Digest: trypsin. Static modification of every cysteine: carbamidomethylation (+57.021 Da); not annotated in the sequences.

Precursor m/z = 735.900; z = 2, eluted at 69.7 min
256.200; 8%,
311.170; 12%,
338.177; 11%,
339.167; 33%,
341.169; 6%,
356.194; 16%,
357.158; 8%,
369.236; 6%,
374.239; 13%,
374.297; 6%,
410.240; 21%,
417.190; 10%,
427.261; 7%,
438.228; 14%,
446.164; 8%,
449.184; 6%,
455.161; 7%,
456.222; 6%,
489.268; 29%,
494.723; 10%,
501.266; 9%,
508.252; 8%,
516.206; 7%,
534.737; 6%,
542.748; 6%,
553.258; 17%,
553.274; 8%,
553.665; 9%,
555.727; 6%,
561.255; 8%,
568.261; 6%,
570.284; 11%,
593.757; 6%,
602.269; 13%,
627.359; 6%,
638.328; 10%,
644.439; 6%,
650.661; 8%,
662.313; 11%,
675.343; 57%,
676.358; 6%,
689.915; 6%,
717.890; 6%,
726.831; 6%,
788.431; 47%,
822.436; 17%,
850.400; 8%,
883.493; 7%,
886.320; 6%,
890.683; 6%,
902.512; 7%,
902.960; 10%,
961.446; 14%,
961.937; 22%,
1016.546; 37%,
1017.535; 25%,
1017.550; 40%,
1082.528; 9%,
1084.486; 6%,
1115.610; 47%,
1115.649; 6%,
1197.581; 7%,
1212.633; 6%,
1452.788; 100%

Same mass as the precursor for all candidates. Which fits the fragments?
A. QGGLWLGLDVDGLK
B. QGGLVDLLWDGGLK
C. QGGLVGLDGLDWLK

The answer is B. b and y ion matches: 2 for A, 8 for B and 3 for C.

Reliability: high, 99%
Fragment matches: 338.177 b4-H2O; 339.167 b4-NH3; 356.194 b4; 374.239 y4; 438.228 b5-NH3; 489.268 y5; 553.258 b6-NH3; 570.284 b6; 675.343 y6; 788.431 y7; 883.493 y8-H2O; 1016.546 y9; 1017.550 y9 isotope; 1115.610 y10